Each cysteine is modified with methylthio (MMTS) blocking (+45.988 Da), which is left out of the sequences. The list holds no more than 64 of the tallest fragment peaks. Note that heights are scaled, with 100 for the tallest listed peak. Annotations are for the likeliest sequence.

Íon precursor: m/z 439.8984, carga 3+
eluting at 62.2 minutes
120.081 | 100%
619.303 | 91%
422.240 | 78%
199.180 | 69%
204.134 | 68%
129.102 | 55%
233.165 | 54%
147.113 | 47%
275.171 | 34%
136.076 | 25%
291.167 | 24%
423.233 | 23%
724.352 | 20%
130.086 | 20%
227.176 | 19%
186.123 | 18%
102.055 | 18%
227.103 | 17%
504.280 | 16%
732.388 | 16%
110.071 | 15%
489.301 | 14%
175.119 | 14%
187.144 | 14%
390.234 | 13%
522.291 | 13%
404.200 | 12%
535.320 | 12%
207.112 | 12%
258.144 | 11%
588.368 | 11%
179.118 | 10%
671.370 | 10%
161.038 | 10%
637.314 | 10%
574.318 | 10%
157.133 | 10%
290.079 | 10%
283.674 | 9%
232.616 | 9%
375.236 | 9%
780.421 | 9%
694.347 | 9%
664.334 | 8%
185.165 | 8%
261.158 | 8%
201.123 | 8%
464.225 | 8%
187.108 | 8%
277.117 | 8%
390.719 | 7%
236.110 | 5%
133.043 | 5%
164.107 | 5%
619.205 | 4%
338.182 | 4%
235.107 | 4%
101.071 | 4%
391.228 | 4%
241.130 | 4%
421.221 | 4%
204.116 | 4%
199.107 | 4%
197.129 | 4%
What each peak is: 102.055 imm(E), 110.071 imm(H), 120.081 imm(F), 129.102 y1-H2O, 130.086 y1-NH3, 147.113 y1, 232.616 b4-NH3++, 241.130 b4++, 258.144 y2-H2O, 464.225 b4-NH3, 504.280 y4-H2O, 522.291 y4, 619.303 y5-H2O, 637.314 y5, 664.334 b6-NH3, 724.352 y6
Best hit: KTHNLSDVFEK (confidence 0.99)
PTMs: none; Formula: C58H92N16O19; Error: +0.7 ppm; Matched intensity: 38%; Cleavages seen: 5 of 10; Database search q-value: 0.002; Species: Saccharomyces cerevisiae; Neutral mass: 1316.673 Da; Residues whose order the peaks leave open: K1-N4, V8-E10

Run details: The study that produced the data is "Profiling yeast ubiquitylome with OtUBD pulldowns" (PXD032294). The sample analysed here came from Saccharomyces cerevisiae. Proteins were subjected to digestion with trypsin. MS instrument: Q Exactive.